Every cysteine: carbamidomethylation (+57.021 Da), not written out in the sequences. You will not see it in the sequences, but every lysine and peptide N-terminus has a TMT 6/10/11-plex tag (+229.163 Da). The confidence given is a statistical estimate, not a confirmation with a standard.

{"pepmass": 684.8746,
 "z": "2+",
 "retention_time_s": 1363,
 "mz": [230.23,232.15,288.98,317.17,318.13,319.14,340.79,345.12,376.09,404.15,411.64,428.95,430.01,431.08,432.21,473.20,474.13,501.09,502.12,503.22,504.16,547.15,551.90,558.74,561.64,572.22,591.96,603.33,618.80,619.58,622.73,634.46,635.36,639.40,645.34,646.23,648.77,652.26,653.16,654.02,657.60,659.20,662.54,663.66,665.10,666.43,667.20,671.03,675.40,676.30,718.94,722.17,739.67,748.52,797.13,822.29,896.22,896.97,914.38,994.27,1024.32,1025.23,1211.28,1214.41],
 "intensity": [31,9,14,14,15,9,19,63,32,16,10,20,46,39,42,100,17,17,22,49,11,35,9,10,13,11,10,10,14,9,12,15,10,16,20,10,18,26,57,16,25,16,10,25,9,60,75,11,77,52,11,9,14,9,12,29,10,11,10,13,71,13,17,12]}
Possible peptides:
1. N(+0.98)SDYSVPK: 0.99
Mods: deamidation on N1 | Theoretical neutral mass: 1367.7338 Da | Precursor mass error: +0.6 ppm | Matched intensity: 37% | Cleavages seen: 7 of 7 | Species: Homo sapiens | Neutral mass: 1367.735 Da
Assignments: 317.17 = a1, 345.12 = b1, 376.09 = y1, 404.15 = a2, 411.64 = y5++, 432.21 = b2, 473.20 = y2, 474.13 = y2 iso1, 547.15 = b3, 572.22 = y3, 659.20 = y4, 675.40 = parent-H2O++, 797.13 = b5, 822.29 = y5, 896.22 = b6, 1024.32 = y7, 1025.23 = y7 iso1

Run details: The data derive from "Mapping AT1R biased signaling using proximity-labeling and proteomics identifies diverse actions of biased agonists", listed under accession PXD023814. The sample under study is from Homo sapiens. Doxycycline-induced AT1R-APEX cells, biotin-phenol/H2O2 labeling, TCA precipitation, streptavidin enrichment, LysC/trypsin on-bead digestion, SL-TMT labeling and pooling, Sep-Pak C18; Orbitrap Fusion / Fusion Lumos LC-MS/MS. The sample: material: cells (streptavidin-enriched proximity-labeled proteins); genotype: doxycycline-inducible AT1R-APEX overexpression; extract: biotin-streptavidin enrichment; method: TMT multiplexed labeling, Orbitrap. Enzymatic digestion was performed using trypsin. Note that fragmentation was by CID. Fragment tolerance: 0.5 m/z.